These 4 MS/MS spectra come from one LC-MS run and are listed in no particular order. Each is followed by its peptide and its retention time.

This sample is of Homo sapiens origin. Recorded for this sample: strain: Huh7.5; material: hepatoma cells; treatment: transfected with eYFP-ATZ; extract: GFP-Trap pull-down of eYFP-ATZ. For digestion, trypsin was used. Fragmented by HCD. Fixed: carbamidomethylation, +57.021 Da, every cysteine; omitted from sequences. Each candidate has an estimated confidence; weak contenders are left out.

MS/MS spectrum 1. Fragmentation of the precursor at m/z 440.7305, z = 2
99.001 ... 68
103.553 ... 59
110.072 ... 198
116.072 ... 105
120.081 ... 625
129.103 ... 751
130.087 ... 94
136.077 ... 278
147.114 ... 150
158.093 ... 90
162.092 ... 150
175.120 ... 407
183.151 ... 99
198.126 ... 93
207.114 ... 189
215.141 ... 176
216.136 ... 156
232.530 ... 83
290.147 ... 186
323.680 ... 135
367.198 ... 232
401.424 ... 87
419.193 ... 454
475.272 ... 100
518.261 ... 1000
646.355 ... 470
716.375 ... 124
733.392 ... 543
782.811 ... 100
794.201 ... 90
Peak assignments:
* 120.08 = imm(F)
* 158.09 = y1-17
* 175.12 = y1
* 198.13 = int SK-18
* 207.11 = a2
* 216.14 = int SK
* 290.15 = y2
* 323.68 = y5^2
* 367.20 = y6^2
* 419.19 = y3
* 518.26 = y4
* 646.36 = y5
* 733.39 = y6
Candidates, best first:
1. FSKVEDR	near certain
RT (min): 26.4

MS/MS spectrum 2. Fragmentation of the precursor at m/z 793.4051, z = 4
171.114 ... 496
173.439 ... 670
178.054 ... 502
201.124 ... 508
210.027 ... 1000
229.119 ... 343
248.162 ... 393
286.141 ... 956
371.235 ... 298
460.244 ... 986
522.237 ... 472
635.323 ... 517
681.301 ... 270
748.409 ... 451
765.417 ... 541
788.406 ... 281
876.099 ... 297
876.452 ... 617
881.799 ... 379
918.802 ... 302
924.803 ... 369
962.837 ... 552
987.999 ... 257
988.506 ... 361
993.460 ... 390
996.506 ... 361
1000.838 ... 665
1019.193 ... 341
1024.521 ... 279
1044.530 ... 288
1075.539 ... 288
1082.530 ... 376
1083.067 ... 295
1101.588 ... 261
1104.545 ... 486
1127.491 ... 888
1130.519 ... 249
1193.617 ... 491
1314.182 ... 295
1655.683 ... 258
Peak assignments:
* 171.11 = b2
* 286.14 = b3
* 522.24 = y4
* 635.32 = y5
* 748.41 = y6
* 876.45 = y7
* 881.80 = y22^3
* 924.80 = y23^3
* 988.00 = y16^2
* 988.51 = y16^2 iso1
* 1000.84 = y25^3
* 1024.52 = y26^3
* 1044.53 = y17^2
* 1082.53 = b19-17^2
* 1104.55 = y9
* 1193.62 = y20^2
Candidates, best first:
1. VADLEQENALLKDEKEQLNNQILCQSK	near certain
RT (min): 107.7

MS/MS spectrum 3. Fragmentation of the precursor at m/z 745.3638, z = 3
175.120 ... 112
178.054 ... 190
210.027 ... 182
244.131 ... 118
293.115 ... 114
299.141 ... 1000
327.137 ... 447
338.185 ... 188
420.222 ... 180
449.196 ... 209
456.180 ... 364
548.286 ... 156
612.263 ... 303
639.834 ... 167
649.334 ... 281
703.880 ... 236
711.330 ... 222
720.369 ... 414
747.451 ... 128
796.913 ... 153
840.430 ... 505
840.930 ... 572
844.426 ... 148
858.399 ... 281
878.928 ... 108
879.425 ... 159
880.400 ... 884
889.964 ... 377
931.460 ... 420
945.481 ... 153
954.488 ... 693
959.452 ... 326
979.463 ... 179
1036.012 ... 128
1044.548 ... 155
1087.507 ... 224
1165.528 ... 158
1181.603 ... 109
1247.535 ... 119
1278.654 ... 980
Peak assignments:
* 175.12 = y1
* 244.13 = int DK
* 293.12 = int YE
* 299.14 = a2
* 327.14 = b2
* 338.19 = y2
* 456.18 = b3
* 639.83 = y10^2
* 703.88 = y11^2
* 796.91 = y13^2
* 840.43 = y14^2
* 840.93 = y14^2 iso1
* 844.43 = y6
* 889.96 = y15^2
* 931.46 = y7
* 945.48 = y16-18^2
* 954.49 = y16^2
* 1036.01 = y17^2
* 1044.55 = y8
* 1181.60 = y9
* 1278.65 = y10
Candidates, best first:
1. YYEVSADKPHLSYLTEYR	near certain
RT (min): 88.3

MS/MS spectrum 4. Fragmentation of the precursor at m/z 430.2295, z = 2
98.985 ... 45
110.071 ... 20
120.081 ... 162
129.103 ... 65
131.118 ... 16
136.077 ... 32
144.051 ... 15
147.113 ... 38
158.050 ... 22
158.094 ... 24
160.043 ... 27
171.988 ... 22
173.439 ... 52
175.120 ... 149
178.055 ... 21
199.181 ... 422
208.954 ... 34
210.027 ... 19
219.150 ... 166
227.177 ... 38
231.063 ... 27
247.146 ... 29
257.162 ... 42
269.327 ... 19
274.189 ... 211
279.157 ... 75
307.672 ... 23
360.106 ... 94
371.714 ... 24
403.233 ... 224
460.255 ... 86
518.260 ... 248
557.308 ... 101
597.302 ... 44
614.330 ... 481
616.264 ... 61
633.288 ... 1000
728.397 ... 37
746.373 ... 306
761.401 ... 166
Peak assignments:
* 158.09 = y1-17
* 175.12 = y1
* 199.18 = a2
* 227.18 = b2
* 231.06 = int DD
* 257.16 = y2-17
* 274.19 = y2
* 360.11 = int DDE
* 403.23 = y3
* 518.26 = y4
* 616.26 = y5-17
* 633.29 = y5
* 746.37 = y6
Candidates, best first:
1. LIDDEVR	near certain
RT (min): 53.4